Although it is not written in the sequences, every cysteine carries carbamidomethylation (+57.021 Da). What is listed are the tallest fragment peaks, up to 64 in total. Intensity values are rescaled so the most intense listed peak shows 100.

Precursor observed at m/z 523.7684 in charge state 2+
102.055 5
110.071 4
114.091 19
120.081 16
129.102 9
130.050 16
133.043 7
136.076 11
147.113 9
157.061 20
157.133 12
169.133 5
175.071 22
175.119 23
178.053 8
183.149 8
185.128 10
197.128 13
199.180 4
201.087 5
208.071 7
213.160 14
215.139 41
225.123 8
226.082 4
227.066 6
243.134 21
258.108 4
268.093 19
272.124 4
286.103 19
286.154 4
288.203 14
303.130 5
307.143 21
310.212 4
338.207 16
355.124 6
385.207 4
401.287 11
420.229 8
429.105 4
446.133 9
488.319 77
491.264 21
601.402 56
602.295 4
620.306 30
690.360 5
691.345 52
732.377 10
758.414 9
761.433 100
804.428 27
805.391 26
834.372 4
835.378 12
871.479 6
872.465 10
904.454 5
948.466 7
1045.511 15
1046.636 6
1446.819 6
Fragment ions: y1 +R at 175.119; y2 +L at 288.203; y3 +I at 401.287; y4 +S at 488.319; y5 +I at 601.402; y6 +C at 761.433; b2 +[Acetyl]-DQ at 286.103; b3 +C at 446.133; y7-H2O at 871.479; y7-NH3 at 872.465; b2-H2O at 268.093; b3-NH3 at 429.105; a1 at 130.050; a2 at 258.108; immonium C(cam) at 133.043
Peptide: [Acetyl]-DQCISILR, probability 85%
Modifications: acetylation on the N-terminus
Formula: C43H75N13O15S
Mass error: -0.4 ppm
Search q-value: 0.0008
Precursor neutral mass: 1045.522 Da
Order taken from the database: D1-Q2

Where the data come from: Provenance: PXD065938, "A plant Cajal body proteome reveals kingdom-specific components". The sample under study is from Nicotiana benthamiana. Experimental condition: material: leaf nuclear fractions and isolated Cajal bodies; extract: fluorescence-activated sorted nuclei and particles, crosslink reversed; method: label-free, Orbitrap Exploris 480, top20 HCD; pooled peak list. Proteolysis was carried out with trypsin. Fragment m/z values are singly charged equivalents where a charge could be assigned, and as recorded otherwise.